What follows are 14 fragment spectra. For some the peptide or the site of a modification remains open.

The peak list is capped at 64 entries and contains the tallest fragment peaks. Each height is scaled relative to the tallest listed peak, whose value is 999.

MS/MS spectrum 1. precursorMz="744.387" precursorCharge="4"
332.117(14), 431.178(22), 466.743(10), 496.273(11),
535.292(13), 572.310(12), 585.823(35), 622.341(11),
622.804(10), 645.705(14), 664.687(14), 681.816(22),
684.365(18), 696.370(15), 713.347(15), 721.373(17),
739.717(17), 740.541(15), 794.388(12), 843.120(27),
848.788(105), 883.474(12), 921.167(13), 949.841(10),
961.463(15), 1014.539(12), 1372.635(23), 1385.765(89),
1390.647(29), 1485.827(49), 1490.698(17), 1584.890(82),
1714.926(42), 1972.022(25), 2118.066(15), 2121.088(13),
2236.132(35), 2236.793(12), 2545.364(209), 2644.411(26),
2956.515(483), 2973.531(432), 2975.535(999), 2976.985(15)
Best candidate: ESDVPLKSEEFEVTK[+86.0368]TAVSHRPGAFK
Match confidence: 40%
Neutral mass: 2973.519 Da
Peaks accounted for:
332.117(14) [unknown], 431.178(22) [b4], 466.743(10) [unknown], 496.273(11) [unknown],
535.292(13) [y10(2+)], 572.310(12) [unknown], 585.823(35) [y11(2+)], 622.341(11) [unknown],
622.804(10) [unknown], 645.705(14) [unknown], 664.687(14) [unknown], 681.816(22) [unknown],
684.365(18) [unknown], 696.370(15) [unknown], 713.347(15) [unknown], 721.373(17) [unknown],
739.717(17) [unknown], 740.541(15) [unknown], 794.388(12) [unknown], 843.120(27) [unknown],
848.788(105) [y22(3+)], 883.474(12) [unknown], 921.167(13) [unknown], 949.841(10) [unknown],
961.463(15) [unknown], 1014.539(12) [unknown], 1372.635(23) [b12-H2O], 1385.765(89) [unknown],
1390.647(29) [b12], 1485.827(49) [y13], 1490.698(17) [unknown], 1584.890(82) [y14],
1714.926(42) [unknown], 1972.022(25) [y17-H2O], 2118.066(15) [unknown], 2121.088(13) [unknown],
2236.132(35) [unknown], 2236.793(12) [unknown], 2545.364(209) [unknown], 2644.411(26) [unknown],
2956.515(483) [unknown], 2973.531(432) [unknown], 2975.535(999) [unknown], 2976.985(15) [unknown]

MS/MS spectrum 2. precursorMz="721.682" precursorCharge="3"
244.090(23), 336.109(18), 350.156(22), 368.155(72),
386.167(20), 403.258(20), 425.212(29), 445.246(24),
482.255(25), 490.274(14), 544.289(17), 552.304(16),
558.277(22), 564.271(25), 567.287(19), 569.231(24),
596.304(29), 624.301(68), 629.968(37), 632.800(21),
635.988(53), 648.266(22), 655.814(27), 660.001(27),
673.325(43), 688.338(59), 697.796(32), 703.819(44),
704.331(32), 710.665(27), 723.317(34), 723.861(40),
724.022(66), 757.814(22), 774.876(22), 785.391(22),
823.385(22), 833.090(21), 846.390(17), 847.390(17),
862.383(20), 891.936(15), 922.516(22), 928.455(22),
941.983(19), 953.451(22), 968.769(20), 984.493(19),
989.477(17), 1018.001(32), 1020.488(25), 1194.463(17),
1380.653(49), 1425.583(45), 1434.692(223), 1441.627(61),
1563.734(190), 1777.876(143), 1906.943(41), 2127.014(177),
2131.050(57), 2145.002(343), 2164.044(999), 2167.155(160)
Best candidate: EGAQK[+86.0368]EGLMLDSHEELYK
Match confidence: 40%
Neutral mass: 2162.024 Da
Peaks accounted for:
244.090(23) [unknown], 336.109(18) [unknown], 350.156(22) [unknown], 368.155(72) [b4-H2O],
386.167(20) [b4], 403.258(20) [unknown], 425.212(29) [unknown], 445.246(24) [unknown],
482.255(25) [unknown], 490.274(14) [unknown], 544.289(17) [unknown], 552.304(16) [y4],
558.277(22) [y9-H2O(2+)], 564.271(25) [unknown], 567.287(19) [y9(2+)], 569.231(24) [unknown],
596.304(29) [unknown], 624.301(68) [unknown], 629.968(37) [unknown], 632.800(21) [y10(2+)],
635.988(53) [unknown], 648.266(22) [unknown], 655.814(27) [unknown], 660.001(27) [unknown],
673.325(43) [b12(2+)], 688.338(59) [unknown], 697.796(32) [unknown], 703.819(44) [unknown],
704.331(32) [unknown], 710.665(27) [unknown], 723.317(34) [unknown], 723.861(40) [unknown],
724.022(66) [unknown], 757.814(22) [unknown], 774.876(22) [unknown], 785.391(22) [unknown],
823.385(22) [unknown], 833.090(21) [unknown], 846.390(17) [unknown], 847.390(17) [unknown],
862.383(20) [b15-NH3(2+)], 891.936(15) [unknown], 922.516(22) [unknown], 928.455(22) [unknown],
941.983(19) [unknown], 953.451(22) [y15(2+)], 968.769(20) [unknown], 984.493(19) [unknown],
989.477(17) [unknown], 1018.001(32) [unknown], 1020.488(25) [unknown], 1194.463(17) [unknown],
1380.653(49) [unknown], 1425.583(45) [unknown], 1434.692(223) [y12], 1441.627(61) [unknown],
1563.734(190) [y13], 1777.876(143) [y14], 1906.943(41) [unknown], 2127.014(177) [unknown],
2131.050(57) [unknown], 2145.002(343) [unknown], 2164.044(999) [unknown], 2167.155(160) [unknown]

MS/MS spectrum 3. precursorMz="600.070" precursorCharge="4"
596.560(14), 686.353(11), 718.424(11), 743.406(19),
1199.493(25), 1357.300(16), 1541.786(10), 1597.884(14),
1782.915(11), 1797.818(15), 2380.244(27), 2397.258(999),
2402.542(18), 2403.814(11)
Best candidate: ERDVSVNYK[+86.0368]HNLIEVRPDK
Match confidence: 35%
Neutral mass: 2396.251 Da
Peaks accounted for:
596.560(14) [unknown], 686.353(11) [b6], 718.424(11) [unknown], 743.406(19) [y6],
1199.493(25) [unknown], 1357.300(16) [unknown], 1541.786(10) [b12], 1597.884(14) [y12],
1782.915(11) [unknown], 1797.818(15) [unknown], 2380.244(27) [unknown], 2397.258(999) [p],
2402.542(18) [unknown], 2403.814(11) [unknown]

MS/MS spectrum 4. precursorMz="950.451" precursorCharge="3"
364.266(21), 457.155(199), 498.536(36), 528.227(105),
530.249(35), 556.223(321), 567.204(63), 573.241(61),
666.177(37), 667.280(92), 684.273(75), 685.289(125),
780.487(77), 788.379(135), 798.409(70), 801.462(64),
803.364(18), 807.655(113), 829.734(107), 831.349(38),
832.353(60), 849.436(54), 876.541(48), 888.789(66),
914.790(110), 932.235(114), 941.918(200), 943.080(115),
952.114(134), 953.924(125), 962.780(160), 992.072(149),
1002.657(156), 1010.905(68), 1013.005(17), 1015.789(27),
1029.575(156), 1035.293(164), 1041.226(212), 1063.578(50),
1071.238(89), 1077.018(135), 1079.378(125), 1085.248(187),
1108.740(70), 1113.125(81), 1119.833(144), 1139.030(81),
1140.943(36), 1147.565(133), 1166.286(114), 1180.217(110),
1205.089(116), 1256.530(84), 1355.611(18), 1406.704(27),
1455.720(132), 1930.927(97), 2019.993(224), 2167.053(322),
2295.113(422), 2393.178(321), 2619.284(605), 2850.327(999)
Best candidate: DDPEVQFSW[+3.9949]FVDDVEVHTAQTKPR
Match confidence: 35%
Neutral mass: 2848.331 Da
Peaks accounted for:
364.266(21) [unknown], 457.155(199) [b4], 498.536(36) [unknown], 528.227(105) [a5],
530.249(35) [unknown], 556.223(321) [b5], 567.204(63) [unknown], 573.241(61) [unknown],
666.177(37) [unknown], 667.280(92) [unknown], 684.273(75) [b6], 685.289(125) [unknown],
780.487(77) [unknown], 788.379(135) [unknown], 798.409(70) [unknown], 801.462(64) [y7],
803.364(18) [unknown], 807.655(113) [unknown], 829.734(107) [unknown], 831.349(38) [b7],
832.353(60) [unknown], 849.436(54) [unknown], 876.541(48) [unknown], 888.789(66) [unknown],
914.790(110) [unknown], 932.235(114) [unknown], 941.918(200) [unknown], 943.080(115) [unknown],
952.114(134) [unknown], 953.924(125) [unknown], 962.780(160) [unknown], 992.072(149) [unknown],
1002.657(156) [unknown], 1010.905(68) [unknown], 1013.005(17) [unknown], 1015.789(27) [unknown],
1029.575(156) [unknown], 1035.293(164) [unknown], 1041.226(212) [unknown], 1063.578(50) [unknown],
1071.238(89) [unknown], 1077.018(135) [unknown], 1079.378(125) [unknown], 1085.248(187) [unknown],
1108.740(70) [unknown], 1113.125(81) [unknown], 1119.833(144) [unknown], 1139.030(81) [unknown],
1140.943(36) [unknown], 1147.565(133) [y19(2+)], 1166.286(114) [unknown], 1180.217(110) [unknown],
1205.089(116) [unknown], 1256.530(84) [unknown], 1355.611(18) [unknown], 1406.704(27) [unknown],
1455.720(132) [unknown], 1930.927(97) [unknown], 2019.993(224) [unknown], 2167.053(322) [unknown],
2295.113(422) [unknown], 2393.178(321) [y20], 2619.284(605) [y22], 2850.327(999) [unknown]

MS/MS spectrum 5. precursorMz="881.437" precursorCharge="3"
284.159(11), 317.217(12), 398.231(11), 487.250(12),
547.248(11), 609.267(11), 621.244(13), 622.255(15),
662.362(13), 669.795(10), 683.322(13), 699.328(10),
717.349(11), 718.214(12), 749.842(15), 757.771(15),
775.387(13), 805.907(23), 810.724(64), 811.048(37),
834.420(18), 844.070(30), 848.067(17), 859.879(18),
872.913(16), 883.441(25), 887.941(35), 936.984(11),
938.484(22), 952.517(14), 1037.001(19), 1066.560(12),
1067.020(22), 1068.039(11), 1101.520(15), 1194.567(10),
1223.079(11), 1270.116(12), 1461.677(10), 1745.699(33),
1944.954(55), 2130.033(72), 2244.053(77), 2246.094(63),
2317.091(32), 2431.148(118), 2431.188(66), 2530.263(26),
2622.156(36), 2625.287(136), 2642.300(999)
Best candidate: LVNADGEAVYC[+57.0215]K[+86.0368]FHYKTDQGIK
Match confidence: 35%
Neutral mass: 2641.289 Da
Peaks accounted for:
284.159(11) [unknown], 317.217(12) [y3], 398.231(11) [unknown], 487.250(12) [unknown],
547.248(11) [unknown], 609.267(11) [unknown], 621.244(13) [unknown], 622.255(15) [unknown],
662.362(13) [unknown], 669.795(10) [unknown], 683.322(13) [unknown], 699.328(10) [b7],
717.349(11) [unknown], 718.214(12) [unknown], 749.842(15) [unknown], 757.771(15) [unknown],
775.387(13) [unknown], 805.907(23) [y12(2+)], 810.724(64) [y20(3+)], 811.048(37) [unknown],
834.420(18) [unknown], 844.070(30) [unknown], 848.067(17) [unknown], 859.879(18) [unknown],
872.913(16) [unknown], 883.441(25) [unknown], 887.941(35) [unknown], 936.984(11) [y14(2+)],
938.484(22) [unknown], 952.517(14) [y8], 1037.001(19) [y16(2+)], 1066.560(12) [unknown],
1067.020(22) [unknown], 1068.039(11) [unknown], 1101.520(15) [unknown], 1194.567(10) [unknown],
1223.079(11) [unknown], 1270.116(12) [unknown], 1461.677(10) [unknown], 1745.699(33) [unknown],
1944.954(55) [unknown], 2130.033(72) [y17], 2244.053(77) [unknown], 2246.094(63) [unknown],
2317.091(32) [unknown], 2431.148(118) [unknown], 2431.188(66) [unknown], 2530.263(26) [unknown],
2622.156(36) [unknown], 2625.287(136) [unknown], 2642.300(999) [p]

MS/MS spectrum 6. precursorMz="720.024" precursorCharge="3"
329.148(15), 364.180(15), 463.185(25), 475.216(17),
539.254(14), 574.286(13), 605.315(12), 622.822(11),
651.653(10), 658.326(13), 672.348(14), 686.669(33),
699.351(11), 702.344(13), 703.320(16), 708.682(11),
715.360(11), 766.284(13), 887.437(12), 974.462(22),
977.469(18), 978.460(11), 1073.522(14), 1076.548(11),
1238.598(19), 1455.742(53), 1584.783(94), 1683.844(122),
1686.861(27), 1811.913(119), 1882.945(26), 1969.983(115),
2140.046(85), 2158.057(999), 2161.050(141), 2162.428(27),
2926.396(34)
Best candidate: TSSAQVEGGVHSLHSYEK[+86.0368]R
Match confidence: 30%
Neutral mass: 2157.050 Da
Peaks accounted for:
329.148(15) [b4-H2O], 364.180(15) [unknown], 463.185(25) [unknown], 475.216(17) [b5],
539.254(14) [unknown], 574.286(13) [b6], 605.315(12) [unknown], 622.822(11) [unknown],
651.653(10) [unknown], 658.326(13) [unknown], 672.348(14) [unknown], 686.669(33) [unknown],
699.351(11) [unknown], 702.344(13) [unknown], 703.320(16) [unknown], 708.682(11) [unknown],
715.360(11) [unknown], 766.284(13) [unknown], 887.437(12) [y6-H2O], 974.462(22) [unknown],
977.469(18) [unknown], 978.460(11) [unknown], 1073.522(14) [unknown], 1076.548(11) [unknown],
1238.598(19) [unknown], 1455.742(53) [y12], 1584.783(94) [y13], 1683.844(122) [y14],
1686.861(27) [unknown], 1811.913(119) [y15], 1882.945(26) [y16], 1969.983(115) [y17],
2140.046(85) [unknown], 2158.057(999) [p], 2161.050(141) [unknown], 2162.428(27) [unknown],
2926.396(34) [unknown]

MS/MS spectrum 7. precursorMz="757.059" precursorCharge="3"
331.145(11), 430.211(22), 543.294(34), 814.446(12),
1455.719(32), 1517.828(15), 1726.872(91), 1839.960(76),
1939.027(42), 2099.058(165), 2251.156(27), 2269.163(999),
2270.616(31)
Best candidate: AVC[+57.0215]VLK[+86.0368]GDGPVQGTIHFEQK
Match confidence: 40%
Neutral mass: 2268.155 Da
Peaks accounted for:
331.145(11) [b3], 430.211(22) [b4], 543.294(34) [b5], 814.446(12) [b7],
1455.719(32) [y13], 1517.828(15) [unknown], 1726.872(91) [y15], 1839.960(76) [y16],
1939.027(42) [y17], 2099.058(165) [y18], 2251.156(27) [unknown], 2269.163(999) [p],
2270.616(31) [unknown]

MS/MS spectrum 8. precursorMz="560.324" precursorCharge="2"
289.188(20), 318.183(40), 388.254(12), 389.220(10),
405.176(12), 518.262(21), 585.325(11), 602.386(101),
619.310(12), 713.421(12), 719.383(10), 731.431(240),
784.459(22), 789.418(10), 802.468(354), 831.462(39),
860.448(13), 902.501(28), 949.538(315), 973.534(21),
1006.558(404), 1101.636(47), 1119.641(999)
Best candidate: IGFAEK[+86.0368]VAAK
Match confidence: 90%
Theoretical neutral mass: 1118.6336 Da
Bond coverage: 9 of 9
Neutral mass: 1118.633 Da
Peaks accounted for:
289.188(20) [y3], 318.183(40) [b3], 388.254(12) [y4], 389.220(10) [b4],
405.176(12) [internal-GFAE], 518.262(21) [b5], 585.325(11) [unknown], 602.386(101) [y5],
619.310(12) [unknown], 713.421(12) [y6-H2O], 719.383(10) [unknown], 731.431(240) [y6],
784.459(22) [y7-H2O], 789.418(10) [unknown], 802.468(354) [y7], 831.462(39) [b7],
860.448(13) [unknown], 902.501(28) [b8], 949.538(315) [y8], 973.534(21) [b9],
1006.558(404) [y9], 1101.636(47) [unknown], 1119.641(999) [p]

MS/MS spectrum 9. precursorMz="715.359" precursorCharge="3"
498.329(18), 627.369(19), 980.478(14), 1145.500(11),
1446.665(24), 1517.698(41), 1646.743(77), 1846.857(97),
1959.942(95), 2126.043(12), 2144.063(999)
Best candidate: ALLK[+72.0211]EASTIHQC[+57.0215]VETESR
Match confidence: 40%
Neutral mass: 2143.055 Da
Peaks accounted for:
498.329(18) [b4], 627.369(19) [b5], 980.478(14) [y16(2+)], 1145.500(11) [y9],
1446.665(24) [y12], 1517.698(41) [y13], 1646.743(77) [y14], 1846.857(97) [y15],
1959.942(95) [y16], 2126.043(12) [unknown], 2144.063(999) [p]

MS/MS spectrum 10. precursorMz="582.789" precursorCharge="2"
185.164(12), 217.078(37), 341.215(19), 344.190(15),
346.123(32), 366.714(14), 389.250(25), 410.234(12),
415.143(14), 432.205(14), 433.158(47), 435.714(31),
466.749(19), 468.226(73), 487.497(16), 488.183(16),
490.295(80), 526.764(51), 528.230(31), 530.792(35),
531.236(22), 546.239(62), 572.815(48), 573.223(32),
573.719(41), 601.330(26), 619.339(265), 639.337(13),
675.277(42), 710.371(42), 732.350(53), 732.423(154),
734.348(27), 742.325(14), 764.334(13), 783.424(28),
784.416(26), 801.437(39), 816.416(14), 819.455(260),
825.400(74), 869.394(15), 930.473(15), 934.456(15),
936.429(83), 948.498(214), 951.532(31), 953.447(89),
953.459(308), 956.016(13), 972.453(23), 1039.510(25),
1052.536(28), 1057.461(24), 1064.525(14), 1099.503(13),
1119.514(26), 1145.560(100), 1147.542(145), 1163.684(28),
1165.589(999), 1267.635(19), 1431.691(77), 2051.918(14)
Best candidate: TDESIETK[+86.0368]R
Match confidence: 90%
Theoretical neutral mass: 1163.5670 Da
Bond coverage: 6 of 8
Neutral mass: 1163.563 Da
Peaks accounted for:
185.164(12) [unknown], 217.078(37) [b2], 341.215(19) [unknown], 344.190(15) [unknown],
346.123(32) [b3], 366.714(14) [y5(2+)], 389.250(25) [y2], 410.234(12) [y6(2+)],
415.143(14) [b4-H2O], 432.205(14) [unknown], 433.158(47) [b4], 435.714(31) [unknown],
466.749(19) [unknown], 468.226(73) [unknown], 487.497(16) [unknown], 488.183(16) [unknown],
490.295(80) [y3], 526.764(51) [unknown], 528.230(31) [b5-H2O], 530.792(35) [unknown],
531.236(22) [unknown], 546.239(62) [b5], 572.815(48) [unknown], 573.223(32) [unknown],
573.719(41) [unknown], 601.330(26) [y4-H2O], 619.339(265) [y4], 639.337(13) [unknown],
675.277(42) [b6], 710.371(42) [unknown], 732.350(53) [unknown], 732.423(154) [y5],
734.348(27) [unknown], 742.325(14) [unknown], 764.334(13) [unknown], 783.424(28) [unknown],
784.416(26) [unknown], 801.437(39) [y6-H2O], 816.416(14) [unknown], 819.455(260) [y6],
825.400(74) [unknown], 869.394(15) [unknown], 930.473(15) [unknown], 934.456(15) [unknown],
936.429(83) [unknown], 948.498(214) [y7], 951.532(31) [unknown], 953.447(89) [unknown],
953.459(308) [unknown], 956.016(13) [unknown], 972.453(23) [b8-H2O], 1039.510(25) [unknown],
1052.536(28) [unknown], 1057.461(24) [unknown], 1064.525(14) [unknown], 1099.503(13) [unknown],
1119.514(26) [unknown], 1145.560(100) [unknown], 1147.542(145) [unknown], 1163.684(28) [unknown],
1165.589(999) [unknown], 1267.635(19) [unknown], 1431.691(77) [unknown], 2051.918(14) [unknown]

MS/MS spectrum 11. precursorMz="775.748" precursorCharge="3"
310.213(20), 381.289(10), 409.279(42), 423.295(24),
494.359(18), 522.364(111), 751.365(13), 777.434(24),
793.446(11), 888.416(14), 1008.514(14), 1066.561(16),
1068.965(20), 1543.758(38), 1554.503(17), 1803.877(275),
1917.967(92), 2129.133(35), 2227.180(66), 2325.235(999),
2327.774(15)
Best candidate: VPLVIPYPQVW[+31.9898]IHFVSNER
Match confidence: 35%
Neutral mass: 2324.222 Da
Peaks accounted for:
310.213(20) [b3], 381.289(10) [unknown], 409.279(42) [b4], 423.295(24) [internal-PLVI],
494.359(18) [unknown], 522.364(111) [b5], 751.365(13) [y6], 777.434(24) [unknown],
793.446(11) [unknown], 888.416(14) [y7], 1008.514(14) [y16(2+)], 1066.561(16) [unknown],
1068.965(20) [unknown], 1543.758(38) [y12], 1554.503(17) [unknown], 1803.877(275) [y14],
1917.967(92) [unknown], 2129.133(35) [y17], 2227.180(66) [unknown], 2325.235(999) [p],
2327.774(15) [unknown]

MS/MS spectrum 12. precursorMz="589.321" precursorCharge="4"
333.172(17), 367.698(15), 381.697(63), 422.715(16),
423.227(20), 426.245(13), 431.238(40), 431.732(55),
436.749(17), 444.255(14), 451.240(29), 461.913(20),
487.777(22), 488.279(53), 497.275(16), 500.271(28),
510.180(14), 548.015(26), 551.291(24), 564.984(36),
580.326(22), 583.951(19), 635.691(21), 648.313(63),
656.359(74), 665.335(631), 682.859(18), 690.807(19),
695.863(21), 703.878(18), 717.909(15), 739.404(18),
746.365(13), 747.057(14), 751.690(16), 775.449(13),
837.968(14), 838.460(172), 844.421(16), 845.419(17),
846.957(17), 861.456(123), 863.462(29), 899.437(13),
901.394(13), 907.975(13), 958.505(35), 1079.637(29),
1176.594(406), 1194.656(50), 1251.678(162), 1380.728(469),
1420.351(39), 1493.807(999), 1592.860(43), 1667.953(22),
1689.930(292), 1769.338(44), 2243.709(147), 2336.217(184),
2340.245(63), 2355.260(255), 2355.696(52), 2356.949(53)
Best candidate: ARPEPNPVIEGDLKPAK[+72.0211]HGTR
Match confidence: 35%
Neutral mass: 2353.255 Da
Peaks accounted for:
333.172(17) [b6(2+)], 367.698(15) [unknown], 381.697(63) [b7(2+)], 422.715(16) [b8-NH3(2+)],
423.227(20) [unknown], 426.245(13) [unknown], 431.238(40) [b8(2+)], 431.732(55) [unknown],
436.749(17) [unknown], 444.255(14) [unknown], 451.240(29) [unknown], 461.913(20) [unknown],
487.777(22) [b9(2+)], 488.279(53) [unknown], 497.275(16) [unknown], 500.271(28) [unknown],
510.180(14) [unknown], 548.015(26) [unknown], 551.291(24) [b5], 564.984(36) [unknown],
580.326(22) [unknown], 583.951(19) [unknown], 635.691(21) [unknown], 648.313(63) [b6-NH3],
656.359(74) [unknown], 665.335(631) [b6], 682.859(18) [unknown], 690.807(19) [unknown],
695.863(21) [unknown], 703.878(18) [unknown], 717.909(15) [unknown], 739.404(18) [unknown],
746.365(13) [unknown], 747.057(14) [unknown], 751.690(16) [unknown], 775.449(13) [unknown],
837.968(14) [unknown], 838.460(172) [y7], 844.421(16) [b8-NH3], 845.419(17) [b8-NH3 iso1],
846.957(17) [unknown], 861.456(123) [b8], 863.462(29) [unknown], 899.437(13) [unknown],
901.394(13) [unknown], 907.975(13) [unknown], 958.505(35) [unknown], 1079.637(29) [y9],
1176.594(406) [unknown], 1194.656(50) [y10], 1251.678(162) [y11], 1380.728(469) [y12],
1420.351(39) [unknown], 1493.807(999) [y13], 1592.860(43) [y14], 1667.953(22) [unknown],
1689.930(292) [y15], 1769.338(44) [unknown], 2243.709(147) [unknown], 2336.217(184) [unknown],
2340.245(63) [unknown], 2355.260(255) [unknown], 2355.696(52) [unknown], 2356.949(53) [unknown]

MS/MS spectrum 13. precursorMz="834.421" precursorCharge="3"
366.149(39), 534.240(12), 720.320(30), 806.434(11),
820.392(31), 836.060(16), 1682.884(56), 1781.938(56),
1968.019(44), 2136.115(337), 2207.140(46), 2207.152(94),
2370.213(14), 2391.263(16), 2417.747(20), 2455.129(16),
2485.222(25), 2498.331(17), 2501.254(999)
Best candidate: MYAPAWVAPEALQK[+86.0368]KPEDTNR
Match confidence: 20%
Next best: MYAPAWVAPEALQKK[+86.0368]PEDTNR, 15%
Neutral mass: 2500.241 Da
Peaks accounted for (best match):
366.149(39) [b3], 534.240(12) [b5], 720.320(30) [b6], 806.434(11) [unknown],
820.392(31) [unknown], 836.060(16) [unknown], 1682.884(56) [y14], 1781.938(56) [y15],
1968.019(44) [y16], 2136.115(337) [y18], 2207.140(46) [y19], 2207.152(94) [unknown],
2370.213(14) [y20], 2391.263(16) [unknown], 2417.747(20) [unknown], 2455.129(16) [unknown],
2485.222(25) [unknown], 2498.331(17) [unknown], 2501.254(999) [p]

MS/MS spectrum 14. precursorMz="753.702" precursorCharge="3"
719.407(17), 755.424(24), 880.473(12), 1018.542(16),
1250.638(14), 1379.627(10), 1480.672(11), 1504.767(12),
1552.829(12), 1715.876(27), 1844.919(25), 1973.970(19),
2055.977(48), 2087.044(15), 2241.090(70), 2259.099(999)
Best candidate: no reliable match
Neutral mass: 2258.084 Da

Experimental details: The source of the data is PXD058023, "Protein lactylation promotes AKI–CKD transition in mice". Species sampled: Mus musculus. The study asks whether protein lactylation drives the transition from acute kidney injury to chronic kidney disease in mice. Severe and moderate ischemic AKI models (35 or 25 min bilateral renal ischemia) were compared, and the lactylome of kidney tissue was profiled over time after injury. Protease: trypsin. Instrument used: timsTOF Pro. These are deconvoluted peaks, so an ion of higher charge, the precursor included, can appear at its 1+ m/z.